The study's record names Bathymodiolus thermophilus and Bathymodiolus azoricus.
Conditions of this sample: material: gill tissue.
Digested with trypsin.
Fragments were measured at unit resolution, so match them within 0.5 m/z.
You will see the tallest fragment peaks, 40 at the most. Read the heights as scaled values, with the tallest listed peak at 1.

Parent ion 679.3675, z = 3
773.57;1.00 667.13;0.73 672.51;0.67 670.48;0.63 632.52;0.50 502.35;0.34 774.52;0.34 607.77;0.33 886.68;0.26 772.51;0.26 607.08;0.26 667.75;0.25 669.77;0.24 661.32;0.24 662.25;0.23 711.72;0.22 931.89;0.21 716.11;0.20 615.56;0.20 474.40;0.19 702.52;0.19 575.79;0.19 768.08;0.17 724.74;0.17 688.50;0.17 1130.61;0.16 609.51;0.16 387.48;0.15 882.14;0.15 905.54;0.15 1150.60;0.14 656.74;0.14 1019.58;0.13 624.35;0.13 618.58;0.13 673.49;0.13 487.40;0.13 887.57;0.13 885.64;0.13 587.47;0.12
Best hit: VQVEHPVTEMITGIDIVR (confidence 0.99)
Mods: none; Explained intensity: 54%; Cleavages seen: 9 of 17; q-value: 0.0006; Precursor neutral mass: 2035.081 Da; Stretches of unproven order: V1-V7, T8-E9, D15-I16
Annotation: 773.57 y7; 672.51 y6; 632.52 b11++; 502.35 y4; 774.52 y7 isotope; 886.68 y8; 772.51 b7-NH3; 711.72 b13++; 931.89 b17++; 615.56 y5; 702.52 b13-H2O++; 575.79 b10++; 768.08 b14++; 387.48 y3 or y7++; 882.14 b16++; 1150.60 b10; 1019.58 b9; 624.35 y11++; 673.49 y6 isotope; 887.57 y8 isotope